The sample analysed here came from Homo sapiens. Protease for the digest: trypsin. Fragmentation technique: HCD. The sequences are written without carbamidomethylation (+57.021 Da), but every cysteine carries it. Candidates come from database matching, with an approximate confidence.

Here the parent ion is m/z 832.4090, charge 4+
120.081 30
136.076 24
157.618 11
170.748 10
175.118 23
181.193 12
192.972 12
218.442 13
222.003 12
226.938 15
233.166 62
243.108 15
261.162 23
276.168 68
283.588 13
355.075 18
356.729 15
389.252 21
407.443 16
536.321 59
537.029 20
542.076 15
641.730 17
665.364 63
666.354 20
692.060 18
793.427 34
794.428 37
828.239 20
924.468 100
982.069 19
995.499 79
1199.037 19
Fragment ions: y(1) at 175.12; y(2) at 276.17; y(3) at 389.25; y(4) at 536.32; y(5) at 665.36; y(6) at 793.43; y(7) at 924.47; y(8) at 995.50; b(2) at 261.16; a(2) at 233.17; NQ internal at 243.11; imm F at 120.08; y(6) 13C at 794.43
Top candidate: FLSGTSPHGTNQHSPQVGPTATQAMQEFLTR via the M+1 peak
Certainty: probable, 90%
Modifications: none
Molecular formula: C143H221N43O47S
Theoretical neutral mass: 3324.5946 Da
Bond coverage: 9 of 30
Protein: Dual E2 ubiquitin-conjugating enzyme/E3 ubiquitin-protein ligase BIRC6 (BIRC6, Q9NR09)
Protein positions: 2765-2795
Measured neutral mass: 3325.607 Da (M+1 peak)